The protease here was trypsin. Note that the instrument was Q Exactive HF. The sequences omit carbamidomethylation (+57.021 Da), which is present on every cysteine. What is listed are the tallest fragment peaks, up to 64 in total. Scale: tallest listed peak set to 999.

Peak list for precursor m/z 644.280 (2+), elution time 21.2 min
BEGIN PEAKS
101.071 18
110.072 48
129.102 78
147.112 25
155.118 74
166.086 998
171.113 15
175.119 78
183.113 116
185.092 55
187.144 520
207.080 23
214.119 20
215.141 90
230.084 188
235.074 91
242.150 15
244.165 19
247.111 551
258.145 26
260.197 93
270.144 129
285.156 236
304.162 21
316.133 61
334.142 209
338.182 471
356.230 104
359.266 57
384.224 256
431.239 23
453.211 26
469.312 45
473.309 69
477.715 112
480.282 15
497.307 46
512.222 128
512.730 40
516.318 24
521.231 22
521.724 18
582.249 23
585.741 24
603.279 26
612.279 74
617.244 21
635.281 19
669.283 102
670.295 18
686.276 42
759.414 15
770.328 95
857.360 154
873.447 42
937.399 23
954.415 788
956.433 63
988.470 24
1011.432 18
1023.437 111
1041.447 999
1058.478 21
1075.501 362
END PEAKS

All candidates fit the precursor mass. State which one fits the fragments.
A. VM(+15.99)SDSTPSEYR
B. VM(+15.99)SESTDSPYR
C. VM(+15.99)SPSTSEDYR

The answer is VM(+15.99)SPSTSEDYR, option C.

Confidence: high, 99%
Peak annotations: y9 = 1041.447, y8 = 954.415, b2 = 247.111, y2 = 338.182, b3 = 334.142, y7 = 857.360, b3-CH4SO = 270.144, y9-H2O^2+ = 512.222, b2-CH4SO = 183.113, y8^2+ = 477.715, y9-H2O = 1023.437, y5 = 669.283, y6 = 770.328, internal M(+15.99)S = 235.074, y1 = 175.119, precursor-CH4SO^2+ = 612.279, b3-H2O = 316.133, internal SP = 185.092, y3 = 453.211, y10-H2O^2+ = 585.741, y4 = 582.249, internal M(+15.99)S-CO = 207.080, y8-NH3 = 937.399, y9^2+ = 521.231, internal PSTSED = 617.244, precursor-H2O^2+ = 635.281